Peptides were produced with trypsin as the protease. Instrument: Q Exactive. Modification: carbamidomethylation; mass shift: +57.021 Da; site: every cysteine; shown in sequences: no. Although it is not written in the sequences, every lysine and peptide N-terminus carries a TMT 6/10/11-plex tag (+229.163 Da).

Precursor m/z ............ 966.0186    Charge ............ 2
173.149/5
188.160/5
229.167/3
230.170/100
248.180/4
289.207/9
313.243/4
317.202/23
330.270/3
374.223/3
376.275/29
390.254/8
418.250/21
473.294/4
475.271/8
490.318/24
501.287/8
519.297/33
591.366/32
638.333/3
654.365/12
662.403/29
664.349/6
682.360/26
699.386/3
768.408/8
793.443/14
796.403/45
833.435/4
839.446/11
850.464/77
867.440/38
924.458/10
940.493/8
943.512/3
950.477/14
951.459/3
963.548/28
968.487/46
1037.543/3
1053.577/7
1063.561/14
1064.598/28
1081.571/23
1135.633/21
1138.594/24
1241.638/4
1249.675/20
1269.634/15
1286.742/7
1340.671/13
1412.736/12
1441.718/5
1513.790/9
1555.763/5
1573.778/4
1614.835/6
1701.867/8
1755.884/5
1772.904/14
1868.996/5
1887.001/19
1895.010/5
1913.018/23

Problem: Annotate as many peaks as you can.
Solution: y1 at 376.28, y2 at 490.32, y3 at 591.37, y4 at 662.40, y5 at 793.44, y6 at 850.46, y7 at 963.55, y8 at 1064.60, y9 at 1135.63, y10 at 1249.68, y11 at 1412.74, y12 at 1513.79, y13 at 1614.84, b1 at 317.20, b2 at 418.25, b3 at 519.30, b4 at 682.36, b5 at 796.40, b6 at 867.44, b7 at 968.49, b8 at 1081.57, b9 at 1138.59, b10 at 1269.63, b11 at 1340.67, b12 at 1441.72, b13 at 1555.76, y2-NH3 at 473.29, y6-NH3 at 833.44, b3-H2O at 501.29, b4-H2O at 664.35, b7-H2O at 950.48, b7-NH3 at 951.46, b8-H2O at 1063.56, a1 at 289.21, a2 at 390.25, a4 at 654.37, a5 at 768.41, a6 at 839.45, a7 at 940.49, a8 at 1053.58, a10 at 1241.64, whole tag at 230.17

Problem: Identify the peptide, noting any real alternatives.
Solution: STTYNATIGMATNK
Probability: 99%

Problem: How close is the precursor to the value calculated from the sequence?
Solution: Computed m/z 966.0191, giving -0.5 ppm error.

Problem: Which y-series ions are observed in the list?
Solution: y1, y2, y3, y4, y5, y6, y7, y8, y9, y10, y11, y12 and y13.

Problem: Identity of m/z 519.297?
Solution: Ion: b3. m/z: 519.297. Corresponds to the first 3 residues (STT), charge 1+.

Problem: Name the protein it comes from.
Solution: Aspartate aminotransferase (QU38_06840, A0AA40JN66), residues 45 to 58; number of other genes with the same peptide: 13.